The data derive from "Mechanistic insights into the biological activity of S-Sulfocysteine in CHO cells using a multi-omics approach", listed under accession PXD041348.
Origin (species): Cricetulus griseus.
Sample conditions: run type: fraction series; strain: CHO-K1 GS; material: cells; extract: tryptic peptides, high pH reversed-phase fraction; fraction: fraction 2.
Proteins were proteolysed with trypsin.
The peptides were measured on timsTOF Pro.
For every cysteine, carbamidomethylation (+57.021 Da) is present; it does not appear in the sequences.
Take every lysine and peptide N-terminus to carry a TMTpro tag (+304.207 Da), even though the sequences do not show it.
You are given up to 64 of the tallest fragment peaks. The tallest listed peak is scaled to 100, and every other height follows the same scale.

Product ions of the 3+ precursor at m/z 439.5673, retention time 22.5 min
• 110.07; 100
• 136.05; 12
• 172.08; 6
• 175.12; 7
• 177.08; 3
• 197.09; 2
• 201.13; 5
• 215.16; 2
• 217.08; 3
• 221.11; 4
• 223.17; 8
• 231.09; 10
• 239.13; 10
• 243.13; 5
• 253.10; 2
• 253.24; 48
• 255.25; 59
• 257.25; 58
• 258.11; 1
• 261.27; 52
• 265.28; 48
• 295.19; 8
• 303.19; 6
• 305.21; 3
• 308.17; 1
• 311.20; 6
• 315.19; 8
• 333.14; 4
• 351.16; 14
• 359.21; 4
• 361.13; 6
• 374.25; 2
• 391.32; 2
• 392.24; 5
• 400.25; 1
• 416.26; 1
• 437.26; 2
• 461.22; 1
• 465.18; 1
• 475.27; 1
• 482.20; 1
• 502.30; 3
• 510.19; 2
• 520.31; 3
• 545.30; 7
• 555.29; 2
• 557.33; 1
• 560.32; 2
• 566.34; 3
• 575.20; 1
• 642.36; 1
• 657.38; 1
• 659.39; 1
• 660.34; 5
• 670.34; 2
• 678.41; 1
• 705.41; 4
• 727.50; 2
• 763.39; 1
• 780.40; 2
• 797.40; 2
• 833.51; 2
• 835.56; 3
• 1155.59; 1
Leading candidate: SQHDEQLR [99%]
Monoisotopic mass: 1315.6805 Da
Error: -0.3 ppm
Intensity explained: 23%
Matched peaks:
immonium H	110.07
y1	175.12
b1	392.24
y3	416.26
b2-H2O	502.30
internal QHDE	510.19
b2	520.31
y4	545.30
y5	660.34
y6	797.40